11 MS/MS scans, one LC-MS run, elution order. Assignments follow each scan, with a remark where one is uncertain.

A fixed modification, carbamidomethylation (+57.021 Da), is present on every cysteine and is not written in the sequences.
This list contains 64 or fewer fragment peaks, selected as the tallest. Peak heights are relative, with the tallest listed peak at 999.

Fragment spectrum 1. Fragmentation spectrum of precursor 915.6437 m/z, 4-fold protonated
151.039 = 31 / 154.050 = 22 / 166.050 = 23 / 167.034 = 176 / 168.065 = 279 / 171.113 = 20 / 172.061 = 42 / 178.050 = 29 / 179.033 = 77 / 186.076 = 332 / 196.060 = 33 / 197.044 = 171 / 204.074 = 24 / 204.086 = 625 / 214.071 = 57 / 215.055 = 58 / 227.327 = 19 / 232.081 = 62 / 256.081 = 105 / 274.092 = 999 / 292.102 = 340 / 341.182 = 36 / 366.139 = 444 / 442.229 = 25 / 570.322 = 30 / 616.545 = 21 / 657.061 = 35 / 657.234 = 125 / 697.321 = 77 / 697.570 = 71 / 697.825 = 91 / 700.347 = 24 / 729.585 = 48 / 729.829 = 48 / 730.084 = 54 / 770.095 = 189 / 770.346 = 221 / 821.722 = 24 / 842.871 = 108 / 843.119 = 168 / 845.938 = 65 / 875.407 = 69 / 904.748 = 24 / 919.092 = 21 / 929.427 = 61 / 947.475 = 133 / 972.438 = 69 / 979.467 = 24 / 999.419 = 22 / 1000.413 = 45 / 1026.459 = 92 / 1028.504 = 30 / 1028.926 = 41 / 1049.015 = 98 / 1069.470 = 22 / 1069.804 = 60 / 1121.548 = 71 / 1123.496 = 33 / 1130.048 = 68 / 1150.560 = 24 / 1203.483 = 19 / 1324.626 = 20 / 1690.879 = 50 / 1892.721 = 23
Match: not identified
Observed mass: 3658.546 Da

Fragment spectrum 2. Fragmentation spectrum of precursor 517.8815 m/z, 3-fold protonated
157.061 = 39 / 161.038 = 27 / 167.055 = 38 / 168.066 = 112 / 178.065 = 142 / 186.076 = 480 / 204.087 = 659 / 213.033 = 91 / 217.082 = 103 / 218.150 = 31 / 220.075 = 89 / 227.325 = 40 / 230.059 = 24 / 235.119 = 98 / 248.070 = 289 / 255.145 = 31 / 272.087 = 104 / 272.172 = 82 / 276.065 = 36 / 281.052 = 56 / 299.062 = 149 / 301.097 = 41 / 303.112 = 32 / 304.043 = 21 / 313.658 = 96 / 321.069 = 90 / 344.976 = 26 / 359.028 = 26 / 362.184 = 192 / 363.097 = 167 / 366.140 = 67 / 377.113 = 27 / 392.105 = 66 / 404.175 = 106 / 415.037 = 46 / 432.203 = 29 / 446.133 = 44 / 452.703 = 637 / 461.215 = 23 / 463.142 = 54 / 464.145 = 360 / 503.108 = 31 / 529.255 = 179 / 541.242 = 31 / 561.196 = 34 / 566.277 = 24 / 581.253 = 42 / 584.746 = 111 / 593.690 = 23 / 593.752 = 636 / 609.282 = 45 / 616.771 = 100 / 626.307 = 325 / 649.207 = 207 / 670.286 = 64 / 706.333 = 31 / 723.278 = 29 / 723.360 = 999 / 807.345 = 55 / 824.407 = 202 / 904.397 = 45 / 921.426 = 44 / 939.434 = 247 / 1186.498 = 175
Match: SCDTPPPCPR and O-linked sugar of composition HexNAc1Hex1 (+365.132 Da), position not fixed by the fragments
Assignment confidence: 0.90
Observed mass: 1550.623 Da
Explained peaks:
272.172  y2
432.203  y3
529.255  y4
626.307  y5
313.658  y5++
723.360  y6
362.184  y6++
824.407  y7
939.434  y8
248.070  b2
363.097  b3
464.145  b4
561.196  b5
255.145  y2-NH3
609.282  y5-NH3
706.333  y6-NH3
921.426  y8-H2O
461.215  y8-H2O++
230.059  b2-H2O
446.133  b4-H2O
220.075  a2
168.066  HexNAc-2H2O
186.076  HexNAc-H2O
204.087  HexNAc
366.140  HexHexNAc
593.752  Y0++
1186.498  Y0
217.082  internal-DT
276.065  internal-CD
377.113  internal-CDT

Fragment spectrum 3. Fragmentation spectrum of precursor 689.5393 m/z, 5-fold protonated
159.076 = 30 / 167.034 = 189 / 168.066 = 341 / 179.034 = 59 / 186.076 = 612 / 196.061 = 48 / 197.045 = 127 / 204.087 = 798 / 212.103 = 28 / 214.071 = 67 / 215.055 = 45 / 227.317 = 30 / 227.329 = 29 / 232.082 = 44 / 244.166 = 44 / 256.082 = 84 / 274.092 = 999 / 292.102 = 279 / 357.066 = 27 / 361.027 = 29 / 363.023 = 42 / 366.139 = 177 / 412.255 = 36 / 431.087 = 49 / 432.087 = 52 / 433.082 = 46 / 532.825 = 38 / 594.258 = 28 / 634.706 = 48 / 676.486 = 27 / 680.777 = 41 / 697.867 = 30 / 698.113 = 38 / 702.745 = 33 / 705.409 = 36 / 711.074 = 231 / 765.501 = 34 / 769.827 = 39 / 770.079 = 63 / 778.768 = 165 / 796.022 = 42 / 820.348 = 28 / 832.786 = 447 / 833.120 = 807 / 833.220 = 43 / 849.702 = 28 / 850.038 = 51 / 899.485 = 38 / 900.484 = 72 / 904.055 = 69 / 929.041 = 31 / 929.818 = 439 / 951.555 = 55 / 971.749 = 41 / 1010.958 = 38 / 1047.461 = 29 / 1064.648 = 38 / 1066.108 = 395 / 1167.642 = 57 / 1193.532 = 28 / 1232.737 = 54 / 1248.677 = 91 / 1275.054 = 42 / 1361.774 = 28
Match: GTAPTTLKEPAPTTPKKPAPK plus O-linked sugar of composition HexNAc2Hex2NeuAc2 (+1312.455 Da), site not determined
Assignment confidence: 0.90
Observed mass: 3442.660 Da
Explained peaks:
244.166  y2
412.255  y4
765.501  y7
1064.648  y10
532.825  y10++
1232.737  y12
1361.774  y13
951.555  y18++
634.706  y18+++
159.076  b2
899.485  b9
212.103  b3-H2O
168.066  HexNAc-2H2O
186.076  HexNAc-H2O
204.087  HexNAc
274.092  NeuAc-H2O
292.102  NeuAc
366.139  HexHexNAc
711.074  Y0+++
778.768  Y1+++
1066.108  Y0++
1167.642  Y1++

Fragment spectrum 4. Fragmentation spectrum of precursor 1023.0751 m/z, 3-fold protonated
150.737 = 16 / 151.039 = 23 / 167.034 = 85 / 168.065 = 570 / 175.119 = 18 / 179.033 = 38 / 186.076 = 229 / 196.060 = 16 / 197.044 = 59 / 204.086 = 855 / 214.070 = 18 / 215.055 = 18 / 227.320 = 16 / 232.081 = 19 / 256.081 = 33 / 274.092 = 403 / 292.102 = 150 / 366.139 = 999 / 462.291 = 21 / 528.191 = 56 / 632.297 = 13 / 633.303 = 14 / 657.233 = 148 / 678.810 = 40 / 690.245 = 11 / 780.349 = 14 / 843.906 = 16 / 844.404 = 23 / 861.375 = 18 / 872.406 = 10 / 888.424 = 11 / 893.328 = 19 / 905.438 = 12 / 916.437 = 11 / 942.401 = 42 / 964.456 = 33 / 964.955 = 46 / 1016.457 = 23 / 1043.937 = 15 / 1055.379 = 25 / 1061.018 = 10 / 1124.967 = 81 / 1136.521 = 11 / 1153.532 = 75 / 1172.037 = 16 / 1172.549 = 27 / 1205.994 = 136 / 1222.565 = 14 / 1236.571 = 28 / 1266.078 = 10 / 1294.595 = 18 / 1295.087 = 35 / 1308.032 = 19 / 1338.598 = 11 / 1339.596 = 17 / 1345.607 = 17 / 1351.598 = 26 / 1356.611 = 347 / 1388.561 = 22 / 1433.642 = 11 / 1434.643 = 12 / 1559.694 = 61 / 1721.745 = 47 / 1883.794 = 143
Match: none found
Observed mass: 3066.203 Da

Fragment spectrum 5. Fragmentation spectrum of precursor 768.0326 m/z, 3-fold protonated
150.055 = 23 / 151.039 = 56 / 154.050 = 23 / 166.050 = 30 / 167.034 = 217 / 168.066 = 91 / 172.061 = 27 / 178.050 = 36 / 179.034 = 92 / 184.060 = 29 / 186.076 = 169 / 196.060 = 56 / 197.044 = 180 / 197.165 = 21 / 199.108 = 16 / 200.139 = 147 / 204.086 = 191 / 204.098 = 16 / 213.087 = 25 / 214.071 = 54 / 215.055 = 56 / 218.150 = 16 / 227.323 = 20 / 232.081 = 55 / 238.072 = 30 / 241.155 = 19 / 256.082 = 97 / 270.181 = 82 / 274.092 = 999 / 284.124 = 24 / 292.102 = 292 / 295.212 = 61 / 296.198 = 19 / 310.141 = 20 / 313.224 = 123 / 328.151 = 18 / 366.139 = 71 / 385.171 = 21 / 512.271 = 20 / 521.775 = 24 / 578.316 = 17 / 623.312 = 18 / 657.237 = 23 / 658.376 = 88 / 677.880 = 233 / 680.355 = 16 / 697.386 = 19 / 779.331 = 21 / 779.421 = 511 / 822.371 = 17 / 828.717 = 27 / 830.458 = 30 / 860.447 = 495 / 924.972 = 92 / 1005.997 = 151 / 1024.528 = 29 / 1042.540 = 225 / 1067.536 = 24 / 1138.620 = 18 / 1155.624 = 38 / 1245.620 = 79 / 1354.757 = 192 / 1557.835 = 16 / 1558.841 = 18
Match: AKLPDATPTELAK and O-linked sugar of composition HexNAc1Hex1NeuAc2 (+947.323 Da), position not fixed by the fragments
Assignment confidence: 0.90
Observed mass: 2301.076 Da
Explained peaks:
218.150  y2
658.376  y6
830.458  y8
1042.540  y10
521.775  y10++
1155.624  y11
578.316  y11++
200.139  b2
313.224  b3
697.386  b7
1024.528  b10
295.212  b3-H2O
296.198  b3-NH3
680.355  b7-NH3
168.066  HexNAc-2H2O
186.076  HexNAc-H2O
204.086  HexNAc
274.092  NeuAc-H2O
292.102  NeuAc
366.139  HexHexNAc
657.237  HexHexNAcNeuAc
677.880  Y0++
779.421  Y1++
1354.757  Y0
1557.835  Y1
199.108  internal-TP
213.087  internal-PD
284.124  internal-PDA
310.141  internal-PTE-H2O
328.151  internal-PTE
385.171  internal-PDAT
512.271  internal-PTELA
1558.841  Y1 M+1

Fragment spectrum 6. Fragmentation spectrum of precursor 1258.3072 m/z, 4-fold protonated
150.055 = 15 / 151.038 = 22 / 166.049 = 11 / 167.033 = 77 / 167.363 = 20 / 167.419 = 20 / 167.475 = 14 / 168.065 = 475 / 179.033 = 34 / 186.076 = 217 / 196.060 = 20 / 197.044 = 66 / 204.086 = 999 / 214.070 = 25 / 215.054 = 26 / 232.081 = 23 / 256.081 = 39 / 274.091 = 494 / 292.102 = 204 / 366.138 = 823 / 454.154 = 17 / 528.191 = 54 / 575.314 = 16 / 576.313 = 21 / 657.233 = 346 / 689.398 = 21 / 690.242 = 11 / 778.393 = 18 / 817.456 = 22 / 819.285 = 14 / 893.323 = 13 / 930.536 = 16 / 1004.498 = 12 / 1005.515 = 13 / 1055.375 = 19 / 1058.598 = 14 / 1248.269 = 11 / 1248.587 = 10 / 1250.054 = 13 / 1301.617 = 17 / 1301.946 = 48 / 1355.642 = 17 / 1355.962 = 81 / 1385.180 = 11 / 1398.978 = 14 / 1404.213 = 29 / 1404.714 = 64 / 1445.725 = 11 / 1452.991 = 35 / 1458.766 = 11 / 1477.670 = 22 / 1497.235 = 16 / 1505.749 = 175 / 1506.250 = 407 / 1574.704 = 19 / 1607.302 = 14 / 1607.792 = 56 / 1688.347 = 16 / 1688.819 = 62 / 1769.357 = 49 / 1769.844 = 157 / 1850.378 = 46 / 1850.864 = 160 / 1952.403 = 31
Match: LEPVHLQLQCMSQEQLAQVAANATK with an N-glycan of about 2223 Da, composition not settled
Assignment confidence: 0.90
Observed mass: 5029.200 Da
Explained peaks:
575.314  y6
576.313  b5
689.398  b6
817.456  b7
930.536  b8
1058.598  b9
168.065  HexNAc-2H2O
186.076  HexNAc-H2O
204.086  HexNAc
366.138  HexHexNAc
528.191  Hex2HexNAc
1404.213  Y0++
1505.749  Y1++
1607.302  Y2++
1769.357  Y4++
1850.378  Y5++
1404.714  Y0++ M+1
1506.250  Y1++ M+1
1769.844  Y4++ M+1

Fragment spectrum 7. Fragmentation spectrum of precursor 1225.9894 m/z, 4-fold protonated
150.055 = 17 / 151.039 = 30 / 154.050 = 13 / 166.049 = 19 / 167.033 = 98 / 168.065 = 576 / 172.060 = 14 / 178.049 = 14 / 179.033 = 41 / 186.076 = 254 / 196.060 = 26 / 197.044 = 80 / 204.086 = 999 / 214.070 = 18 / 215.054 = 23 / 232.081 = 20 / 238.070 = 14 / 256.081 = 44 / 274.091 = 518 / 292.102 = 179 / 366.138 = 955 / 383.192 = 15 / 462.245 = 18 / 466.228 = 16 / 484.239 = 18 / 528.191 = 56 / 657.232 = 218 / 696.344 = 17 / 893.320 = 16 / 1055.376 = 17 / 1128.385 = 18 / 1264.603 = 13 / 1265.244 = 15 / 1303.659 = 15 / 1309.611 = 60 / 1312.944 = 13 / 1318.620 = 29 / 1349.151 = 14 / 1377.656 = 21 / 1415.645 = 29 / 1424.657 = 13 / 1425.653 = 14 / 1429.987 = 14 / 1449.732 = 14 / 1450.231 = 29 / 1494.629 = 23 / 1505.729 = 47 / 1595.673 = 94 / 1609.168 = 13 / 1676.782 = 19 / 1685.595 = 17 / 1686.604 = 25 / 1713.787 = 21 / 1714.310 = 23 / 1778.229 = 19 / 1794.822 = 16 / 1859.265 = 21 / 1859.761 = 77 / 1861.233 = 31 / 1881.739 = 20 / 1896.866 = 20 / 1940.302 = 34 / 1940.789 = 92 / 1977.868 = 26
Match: GCSCFSDWQGPGCSVPVPAN(HexNAc4Hex5NeuAc1)QSFWTR
Assignment confidence: 0.90
Elemental formula: C202H302N42O93S3 | Observed mass: 4899.928 Da | Order not shown by the fragments: G1-Q9, G10-V15, P16-V17, P18-Q21, S22-F23, W24-R26
Explained peaks:
462.245  y3
696.344  y5
1128.385  b9
1685.595  b15
1881.739  b17
168.065  HexNAc-2H2O
186.076  HexNAc-H2O
204.086  HexNAc
274.091  NeuAc-H2O
292.102  NeuAc
366.138  HexHexNAc
528.191  Hex2HexNAc
657.232  HexHexNAcNeuAc
1595.673  Y1++
1778.229  Y3++
1859.265  Y4++
1940.302  Y5++
1686.604  b15 M+1
1859.761  Y4++ M+1
1940.789  Y5++ M+1

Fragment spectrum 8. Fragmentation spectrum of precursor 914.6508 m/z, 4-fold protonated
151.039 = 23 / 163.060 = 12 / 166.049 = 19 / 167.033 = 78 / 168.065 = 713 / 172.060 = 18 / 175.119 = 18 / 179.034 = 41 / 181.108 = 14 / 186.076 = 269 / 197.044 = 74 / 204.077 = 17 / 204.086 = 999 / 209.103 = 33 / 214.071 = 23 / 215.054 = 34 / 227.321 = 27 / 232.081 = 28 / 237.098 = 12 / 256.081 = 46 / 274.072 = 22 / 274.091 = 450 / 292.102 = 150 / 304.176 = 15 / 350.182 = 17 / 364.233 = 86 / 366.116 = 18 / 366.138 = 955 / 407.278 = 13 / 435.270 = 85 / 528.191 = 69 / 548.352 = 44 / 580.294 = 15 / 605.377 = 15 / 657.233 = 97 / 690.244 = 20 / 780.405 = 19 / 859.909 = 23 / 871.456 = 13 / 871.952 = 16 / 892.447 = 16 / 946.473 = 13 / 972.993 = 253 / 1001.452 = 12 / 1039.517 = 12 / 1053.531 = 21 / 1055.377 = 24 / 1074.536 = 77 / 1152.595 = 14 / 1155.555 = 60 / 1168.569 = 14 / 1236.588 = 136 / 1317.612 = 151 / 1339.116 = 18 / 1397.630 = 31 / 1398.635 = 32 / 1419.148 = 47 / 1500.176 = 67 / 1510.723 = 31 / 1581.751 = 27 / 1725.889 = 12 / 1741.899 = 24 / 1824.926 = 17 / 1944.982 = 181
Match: LLHALGGDDFLGMLN(HexNAc4Hex5NeuAc1)R
Assignment confidence: 0.90
Elemental formula: C150H243N27O75S | Observed mass: 3654.574 Da | Order not shown by the fragments: L1-H3, G7-D9, G12-N15
Explained peaks:
175.119  y1
364.233  b3
435.270  b4
548.352  b5
605.377  b6
892.447  b9
1039.517  b10
1152.595  b11
407.278  a4
168.065  HexNAc-2H2O
186.076  HexNAc-H2O
204.086  HexNAc
274.091  NeuAc-H2O
292.102  NeuAc
366.138  HexHexNAc
528.191  Hex2HexNAc
657.233  HexHexNAcNeuAc
871.456  Y0++
972.993  Y1++
1074.536  Y2++
1155.555  Y3++
1236.588  Y4++
1317.612  Y5++
1741.899  Y0
1944.982  Y1
181.108  internal-HA-CO
209.103  internal-HA
871.952  Y0++ M+1

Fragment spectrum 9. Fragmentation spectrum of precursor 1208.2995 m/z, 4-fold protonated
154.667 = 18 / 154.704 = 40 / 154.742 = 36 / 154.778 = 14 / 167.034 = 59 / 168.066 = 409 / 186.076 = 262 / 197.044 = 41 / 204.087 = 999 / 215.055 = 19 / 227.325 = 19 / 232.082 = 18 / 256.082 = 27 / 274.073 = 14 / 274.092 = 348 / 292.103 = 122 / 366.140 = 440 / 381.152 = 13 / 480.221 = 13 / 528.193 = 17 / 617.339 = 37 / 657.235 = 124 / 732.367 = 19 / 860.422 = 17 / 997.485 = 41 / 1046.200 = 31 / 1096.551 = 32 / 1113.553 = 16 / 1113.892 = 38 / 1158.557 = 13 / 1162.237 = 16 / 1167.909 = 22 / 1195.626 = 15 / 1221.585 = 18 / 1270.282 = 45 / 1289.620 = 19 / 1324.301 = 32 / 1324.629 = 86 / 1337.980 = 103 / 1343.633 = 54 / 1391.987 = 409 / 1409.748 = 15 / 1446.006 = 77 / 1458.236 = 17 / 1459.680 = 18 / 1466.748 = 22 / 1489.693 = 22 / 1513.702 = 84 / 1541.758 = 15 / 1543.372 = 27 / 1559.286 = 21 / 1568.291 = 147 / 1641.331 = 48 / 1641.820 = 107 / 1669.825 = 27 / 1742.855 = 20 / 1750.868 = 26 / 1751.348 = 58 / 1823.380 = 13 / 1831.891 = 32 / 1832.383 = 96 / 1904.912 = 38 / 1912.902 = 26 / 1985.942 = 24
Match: EEQFN(HexNAc4Hex4Fuc1NeuAc1)STFRVVSVLTVVHQDWLNGK
Assignment confidence: 0.90
Elemental formula: C205H321N41O92 | Observed mass: 4829.169 Da | Order not shown by the fragments: E1-V13, L14-T15, W21-K25
Explained peaks:
617.339  y5
732.367  y6
860.422  y7
997.485  y8
1096.551  y9
1195.626  y10
1409.748  y12
168.066  HexNAc-2H2O
186.076  HexNAc-H2O
204.087  HexNAc
274.092  NeuAc-H2O
292.103  NeuAc
366.140  HexHexNAc
528.193  Hex2HexNAc
657.235  HexHexNAcNeuAc
1113.553  Y2+++
1162.237  Y2+Fuc+++
1221.585  Y4+++
1466.748  Y0++
1568.291  Y1++
1641.331  Y1+Fuc++
1669.825  Y2++
1742.855  Y2+Fuc++
1750.868  Y3++
1831.891  Y4++
1912.902  Y5++
381.152  internal-HQD
480.221  internal-VHQD
1113.892  Y2+++ M+1
1641.820  Y1+Fuc++ M+1
1832.383  Y4++ M+1

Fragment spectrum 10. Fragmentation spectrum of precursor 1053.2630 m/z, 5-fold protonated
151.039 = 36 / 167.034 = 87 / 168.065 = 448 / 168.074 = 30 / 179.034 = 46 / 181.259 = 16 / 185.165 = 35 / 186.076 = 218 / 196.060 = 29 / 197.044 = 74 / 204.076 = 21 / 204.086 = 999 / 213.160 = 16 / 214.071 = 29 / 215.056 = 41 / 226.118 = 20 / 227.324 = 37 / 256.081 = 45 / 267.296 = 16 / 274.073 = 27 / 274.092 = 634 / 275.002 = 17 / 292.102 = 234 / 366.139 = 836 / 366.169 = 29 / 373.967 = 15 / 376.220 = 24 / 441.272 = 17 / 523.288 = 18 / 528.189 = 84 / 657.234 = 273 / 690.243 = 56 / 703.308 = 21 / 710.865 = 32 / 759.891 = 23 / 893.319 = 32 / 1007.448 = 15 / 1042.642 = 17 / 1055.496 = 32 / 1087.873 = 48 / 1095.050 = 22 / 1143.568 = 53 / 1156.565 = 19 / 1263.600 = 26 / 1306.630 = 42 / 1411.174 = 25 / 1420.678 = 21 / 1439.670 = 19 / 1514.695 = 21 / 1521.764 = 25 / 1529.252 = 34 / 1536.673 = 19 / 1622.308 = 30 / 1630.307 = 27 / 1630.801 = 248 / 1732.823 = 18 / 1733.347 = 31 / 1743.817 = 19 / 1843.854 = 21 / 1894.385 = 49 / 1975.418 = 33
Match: IVLDPSGSM(ox)NIYLVLDGSDSIGASN(HexNAc4Hex5NeuAc2)FTGAK
Assignment confidence: 0.90
Elemental formula: C217H349N39O108S | Observed mass: 5261.279 Da | Order not shown by the fragments: I1-V2, L3-D4, P5-I11, L13-N25, T27-K30
Explained peaks:
376.220  y4
523.288  y5
213.160  b2
441.272  b4
1143.568  b11
1306.630  b12
185.165  a2
168.065  HexNAc-2H2O
186.076  HexNAc-H2O
204.086  HexNAc
274.092  NeuAc-H2O
292.102  NeuAc
366.139  HexHexNAc
528.189  Hex2HexNAc
657.234  HexHexNAcNeuAc
1529.252  Y0++
1630.801  Y1++
1894.385  Y4++
1975.418  Y5++

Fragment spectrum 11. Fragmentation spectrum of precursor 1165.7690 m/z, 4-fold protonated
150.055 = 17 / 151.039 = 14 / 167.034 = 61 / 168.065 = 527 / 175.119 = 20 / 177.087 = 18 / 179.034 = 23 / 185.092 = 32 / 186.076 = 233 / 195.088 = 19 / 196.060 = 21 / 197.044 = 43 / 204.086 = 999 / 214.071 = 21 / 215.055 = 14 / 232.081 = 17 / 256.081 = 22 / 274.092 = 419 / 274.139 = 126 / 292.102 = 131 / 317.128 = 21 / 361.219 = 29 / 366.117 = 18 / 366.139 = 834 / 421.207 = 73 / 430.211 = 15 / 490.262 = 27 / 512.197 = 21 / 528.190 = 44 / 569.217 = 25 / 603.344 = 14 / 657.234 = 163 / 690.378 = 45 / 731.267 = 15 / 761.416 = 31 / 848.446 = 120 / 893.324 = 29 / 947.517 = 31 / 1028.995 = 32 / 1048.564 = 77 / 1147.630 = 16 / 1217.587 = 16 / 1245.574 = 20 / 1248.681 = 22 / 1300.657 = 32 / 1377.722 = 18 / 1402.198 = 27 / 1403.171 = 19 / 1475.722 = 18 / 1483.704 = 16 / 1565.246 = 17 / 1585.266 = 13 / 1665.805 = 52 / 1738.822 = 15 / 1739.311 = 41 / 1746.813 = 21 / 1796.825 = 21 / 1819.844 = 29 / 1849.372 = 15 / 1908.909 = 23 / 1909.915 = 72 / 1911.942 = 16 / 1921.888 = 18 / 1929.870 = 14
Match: GCVLLSYLN(HexNAc5Hex5Fuc1NeuAc1)ETVTVSASLESVR
Assignment confidence: 0.90
Elemental formula: C190H315N33O98S | Observed mass: 4659.047 Da | Order not shown by the fragments: G1-V3, L5-N9, S20-V21
Explained peaks:
175.119  y1
361.219  y3
490.262  y4
603.344  y5
690.378  y6
761.416  y7
848.446  y8
947.517  y9
1048.564  y10
1147.630  y11
1248.681  y12
1377.722  y13
317.128  b3
430.211  b4
168.065  HexNAc-2H2O
186.076  HexNAc-H2O
204.086  HexNAc
274.092  NeuAc-H2O
292.102  NeuAc
366.139  HexHexNAc
512.197  HexHexNAcFuc
528.190  Hex2HexNAc
657.234  HexHexNAcNeuAc
1300.657  Y1++
1402.198  Y2++

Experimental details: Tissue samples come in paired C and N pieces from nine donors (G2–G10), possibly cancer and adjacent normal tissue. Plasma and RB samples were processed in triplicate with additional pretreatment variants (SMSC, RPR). Conditions of this sample: material: plasma. Digestion of the proteins employed trypsin. Acquired with HCD fragmentation.